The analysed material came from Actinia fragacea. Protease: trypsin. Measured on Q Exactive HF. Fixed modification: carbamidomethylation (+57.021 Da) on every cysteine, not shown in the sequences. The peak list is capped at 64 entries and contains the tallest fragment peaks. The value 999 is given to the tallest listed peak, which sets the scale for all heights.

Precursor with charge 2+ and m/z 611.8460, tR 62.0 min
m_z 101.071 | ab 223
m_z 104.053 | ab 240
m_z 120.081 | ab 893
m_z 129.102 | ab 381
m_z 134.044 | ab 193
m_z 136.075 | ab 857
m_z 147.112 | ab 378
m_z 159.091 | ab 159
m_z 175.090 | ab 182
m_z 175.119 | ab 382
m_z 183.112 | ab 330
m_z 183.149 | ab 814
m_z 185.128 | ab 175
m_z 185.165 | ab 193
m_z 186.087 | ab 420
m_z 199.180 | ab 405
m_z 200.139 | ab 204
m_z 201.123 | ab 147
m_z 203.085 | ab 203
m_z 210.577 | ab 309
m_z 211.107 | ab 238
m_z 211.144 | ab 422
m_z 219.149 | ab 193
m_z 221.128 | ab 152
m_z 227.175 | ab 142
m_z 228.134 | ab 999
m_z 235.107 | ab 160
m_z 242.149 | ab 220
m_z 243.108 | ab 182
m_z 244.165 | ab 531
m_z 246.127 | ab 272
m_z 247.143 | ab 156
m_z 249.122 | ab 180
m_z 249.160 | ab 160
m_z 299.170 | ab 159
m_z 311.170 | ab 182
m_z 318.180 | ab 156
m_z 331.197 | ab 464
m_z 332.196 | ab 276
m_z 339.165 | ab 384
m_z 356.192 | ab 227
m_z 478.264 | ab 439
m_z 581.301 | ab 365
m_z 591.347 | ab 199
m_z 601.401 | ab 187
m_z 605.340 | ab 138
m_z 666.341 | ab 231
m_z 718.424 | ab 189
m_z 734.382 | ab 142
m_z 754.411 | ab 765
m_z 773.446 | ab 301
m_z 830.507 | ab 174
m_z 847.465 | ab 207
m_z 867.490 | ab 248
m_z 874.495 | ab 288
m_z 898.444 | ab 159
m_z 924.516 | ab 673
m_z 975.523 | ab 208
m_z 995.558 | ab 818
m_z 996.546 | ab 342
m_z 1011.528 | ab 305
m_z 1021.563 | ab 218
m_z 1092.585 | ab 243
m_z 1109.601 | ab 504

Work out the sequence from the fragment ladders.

The neutral mass is 1221.677 Da for the 2+ precursor at m/z 611.8460.

From the C-terminus, the y series, with water plus one proton (19.018) as its origin:
y1 147.112: +128.094 = K
y2 244.165: +97.053 = P
y3 331.197: +87.032 = S
y4 478.264: +147.067 = F
y5 591.347: +113.083 = L/I
y6 754.411: +163.064 = Y
y7 867.490: +113.079 = L/I
y8 924.516: +57.026 = G
y9 995.558: +71.042 = A
y10 1109.601: +114.043 = N
MH+ - last y ion: 113.08 = L/I

Series: b; read from: N-terminus; start: a proton (1.007):
b2 228.134: +227.127 = a gap, perhaps A + R, or L/I + N, or Q + V
b3 299.170: +71.036 = A
b4 356.192: +57.022 = G

This spectrum was matched to INAGLYIFSPK, which has a computed mass of 1221.676 Da. The mass differences alone cannot distinguish L from I.

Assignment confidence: confident, 99%
What each peak is: 120.081 imm F, 129.102 y1-H2O, 136.075 imm Y, 147.112 y1, 186.087 int(NA), 200.139 a2, 211.107 b2-NH3, 228.134 b2, 235.107 int(FS), 242.149 int(AGL), 243.108 int(NAG), 244.165 y2, 299.170 b3, 331.197 y3, 339.165 b4-NH3, 356.192 b4, 478.264 y4, 591.347 y5, 754.411 y6, 867.490 y7, 924.516 y8, 995.558 y9, 1109.601 y10